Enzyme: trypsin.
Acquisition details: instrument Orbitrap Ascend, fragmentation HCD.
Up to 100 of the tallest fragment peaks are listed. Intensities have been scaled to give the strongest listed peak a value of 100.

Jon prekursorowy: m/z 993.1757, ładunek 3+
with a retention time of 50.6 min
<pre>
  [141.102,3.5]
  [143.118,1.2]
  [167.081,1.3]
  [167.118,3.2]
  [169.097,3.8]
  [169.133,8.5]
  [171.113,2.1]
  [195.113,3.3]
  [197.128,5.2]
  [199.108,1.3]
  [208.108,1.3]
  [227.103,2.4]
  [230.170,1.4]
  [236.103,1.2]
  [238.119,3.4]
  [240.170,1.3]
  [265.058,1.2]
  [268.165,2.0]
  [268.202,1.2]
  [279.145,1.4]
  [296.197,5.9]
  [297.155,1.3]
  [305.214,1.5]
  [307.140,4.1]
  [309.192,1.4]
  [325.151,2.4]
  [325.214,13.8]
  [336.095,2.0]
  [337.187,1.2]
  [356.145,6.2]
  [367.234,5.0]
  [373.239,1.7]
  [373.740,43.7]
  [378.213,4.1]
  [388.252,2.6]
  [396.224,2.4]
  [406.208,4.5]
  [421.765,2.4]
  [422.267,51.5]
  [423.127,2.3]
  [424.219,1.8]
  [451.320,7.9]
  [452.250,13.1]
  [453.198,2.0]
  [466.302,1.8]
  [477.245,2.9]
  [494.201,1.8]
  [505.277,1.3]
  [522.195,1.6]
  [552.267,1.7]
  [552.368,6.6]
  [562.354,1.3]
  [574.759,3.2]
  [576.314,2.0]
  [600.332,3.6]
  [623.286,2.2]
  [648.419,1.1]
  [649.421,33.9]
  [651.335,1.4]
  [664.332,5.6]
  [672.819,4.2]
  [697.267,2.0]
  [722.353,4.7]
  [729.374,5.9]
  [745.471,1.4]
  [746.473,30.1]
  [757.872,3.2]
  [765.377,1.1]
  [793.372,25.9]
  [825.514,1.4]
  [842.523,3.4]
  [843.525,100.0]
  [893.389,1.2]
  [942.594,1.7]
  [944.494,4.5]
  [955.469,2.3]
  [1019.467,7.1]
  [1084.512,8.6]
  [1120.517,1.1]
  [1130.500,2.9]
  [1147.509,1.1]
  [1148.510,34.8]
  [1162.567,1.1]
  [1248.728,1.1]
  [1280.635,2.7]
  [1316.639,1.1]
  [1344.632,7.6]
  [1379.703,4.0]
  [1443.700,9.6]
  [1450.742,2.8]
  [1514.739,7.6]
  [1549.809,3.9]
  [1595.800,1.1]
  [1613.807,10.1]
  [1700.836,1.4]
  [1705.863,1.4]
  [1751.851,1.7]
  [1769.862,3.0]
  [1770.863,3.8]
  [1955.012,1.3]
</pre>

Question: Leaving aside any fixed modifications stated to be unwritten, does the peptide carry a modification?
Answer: Yes, the peptide bears a TMTpro tag on the N-terminus, oxidation on M1, phosphorylation on S14 and a TMTpro tag on K22.

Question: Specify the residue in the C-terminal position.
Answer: That is lysine (K).

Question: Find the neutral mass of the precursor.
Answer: Result 2976.505 Da; calc: (m/z − 1.00728) × 3.

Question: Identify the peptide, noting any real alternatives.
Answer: (tmtpro)-M(ox)PDEPEEPVVAVSS(ph)PAVPPPTK(tmtpro) 0.95

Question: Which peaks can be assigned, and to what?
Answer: 141.102 [PA-CO internal]; 143.118 [VA-CO internal]; 167.118 [PP-CO internal]; 169.097 [PA internal]; 169.133 [PV-CO internal]; 171.113 [VA internal]; 195.113 [PP internal]; 197.128 [PV internal]; 199.108 [PT internal]; 227.103 [EP internal]; 265.058 [S(ph)P internal]; 268.165 [PAV internal]; 296.197 [PVV internal]; 305.214 [intact tag]; 325.214 [y3++]; 336.095 [S(ph)PA internal]; 356.145 [EPE internal]; 367.234 [PVVA internal]; 373.740 [y4++]; 422.267 [y5++]; 423.127 [SS(ph)PA internal]; 451.320 [y1]; 452.250 [b1]; 453.198 [PEEP internal]; 466.302 [PVVAV internal]; 552.267 [PEEPV internal]; 552.368 [y2]; 600.332 [b3-CH4SO]; 649.421 [y3]; 651.335 [PEEPVV internal]; 664.332 [b3]; 697.267 [PDEPEE internal]; 729.374 [b4-CH4SO]; 746.473 [y4]; 765.377 [a4]; 793.372 [b4]; 825.514 [y5-H2O]; 843.525 [y5]; 942.594 [y6]; 955.469 [b6-CH4SO]; 1019.467 [b6]; 1084.512 [b7-CH4SO]; 1120.517 [a7]; 1130.500 [b7-H2O]; 1148.510 [b7]; 1280.635 [b9-CH4SO]; 1316.639 [a9]; 1344.632 [b9]; 1379.703 [b10-CH4SO]; 1443.700 [b10]; 1450.742 [b11-CH4SO]; 1514.739 [b11]; 1549.809 [b12-CH4SO]; 1595.800 [b12-H2O]; 1613.807 [b12]; 1700.836 [b13]; 1769.862 [b14-H3PO4]; 1770.863 [b14-H3PO4 13C]

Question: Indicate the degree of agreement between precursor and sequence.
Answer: The deviation from the calculated m/z of 993.1757 is 0.0 ppm.